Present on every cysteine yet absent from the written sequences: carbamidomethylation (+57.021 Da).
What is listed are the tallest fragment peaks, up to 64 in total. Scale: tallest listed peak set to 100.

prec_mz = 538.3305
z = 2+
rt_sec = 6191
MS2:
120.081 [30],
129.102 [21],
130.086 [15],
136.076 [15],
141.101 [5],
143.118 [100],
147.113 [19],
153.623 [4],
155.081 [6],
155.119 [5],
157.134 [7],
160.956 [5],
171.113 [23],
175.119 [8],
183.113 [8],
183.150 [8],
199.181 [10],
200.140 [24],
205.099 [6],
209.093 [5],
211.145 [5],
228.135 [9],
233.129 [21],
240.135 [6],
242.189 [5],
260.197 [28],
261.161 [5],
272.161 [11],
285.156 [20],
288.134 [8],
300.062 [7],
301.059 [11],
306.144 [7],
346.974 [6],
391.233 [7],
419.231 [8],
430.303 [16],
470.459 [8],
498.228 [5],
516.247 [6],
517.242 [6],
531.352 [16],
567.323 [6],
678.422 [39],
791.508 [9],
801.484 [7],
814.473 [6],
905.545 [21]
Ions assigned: 147.113 (y1+ +K) | 260.197 (y2+ +L) | 430.303 (y4+ +GI) | 531.352 (y5+ +T) | 678.422 (y6+ +F) | 791.508 (y7+ +L) | 905.545 (y8+ +N) | 171.113 (b2+ +GI) | 285.156 (b3+ +N) | 129.102 (y1-H2O+) | 130.086 (y1-NH3+) | 242.189 (y2-H2O+) | 143.118 (a2+) | 200.140 (internal IN-CO) | 228.135 (internal IN) | 261.161 (internal LF) | 272.161 (internal TGI) | 288.134 (internal FTG-H2O) | 306.144 (internal FTG) | 419.231 (internal LFTG) | 120.081 (immonium F)
Putative IDs:
- GINLFTGILK 0.99
Calculated mass: 1074.6437 Da; Error: +2.5 ppm; Intensity explained: 68%; Bonds covered: 7 of 9; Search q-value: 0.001

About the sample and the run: The sample: organism: Clostridium kluyveri-dominated enrichment culture; material: cell pellet; medium: mineral medium. Proteolysis was carried out with trypsin. Which instrument and fragmentation? Q Exactive and HCD.